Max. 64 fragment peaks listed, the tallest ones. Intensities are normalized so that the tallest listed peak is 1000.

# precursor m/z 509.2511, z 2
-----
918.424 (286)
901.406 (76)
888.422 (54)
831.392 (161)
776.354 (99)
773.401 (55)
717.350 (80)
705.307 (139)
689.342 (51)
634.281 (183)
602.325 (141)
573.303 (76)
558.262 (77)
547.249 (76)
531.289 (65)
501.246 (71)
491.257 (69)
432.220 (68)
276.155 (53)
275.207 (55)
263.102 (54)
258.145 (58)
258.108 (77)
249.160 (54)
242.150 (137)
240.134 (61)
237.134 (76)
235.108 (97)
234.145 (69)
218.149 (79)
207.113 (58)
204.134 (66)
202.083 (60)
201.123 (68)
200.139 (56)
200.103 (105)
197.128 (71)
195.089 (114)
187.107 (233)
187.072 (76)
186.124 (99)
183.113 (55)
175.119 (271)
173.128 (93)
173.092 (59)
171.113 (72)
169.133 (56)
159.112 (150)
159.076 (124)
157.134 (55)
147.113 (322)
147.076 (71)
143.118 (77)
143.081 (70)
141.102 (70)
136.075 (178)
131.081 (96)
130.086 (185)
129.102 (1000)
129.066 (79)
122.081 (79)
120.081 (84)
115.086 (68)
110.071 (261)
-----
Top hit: AGLAASN(deam)GEAR
Conf.: highly likely
Monoisotopic mass: 1016.4887 Da
Error: -1.0 ppm
Intensity explained: 13%
Observed mass: 1016.488 Da
Explained peaks:
175.12 → y1
634.28 → y6
242.15 → b3
776.35 → y8
129.07 → b2
547.25 → y5
432.22 → y4

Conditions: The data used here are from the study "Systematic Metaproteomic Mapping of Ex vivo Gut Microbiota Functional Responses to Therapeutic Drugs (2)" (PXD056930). The sample: organism: human gut metagenome; material: feces (ex vivo cultured gut microbiota). The digesting enzyme was trypsin. Measured on Orbitrap Exploris 480 (HCD).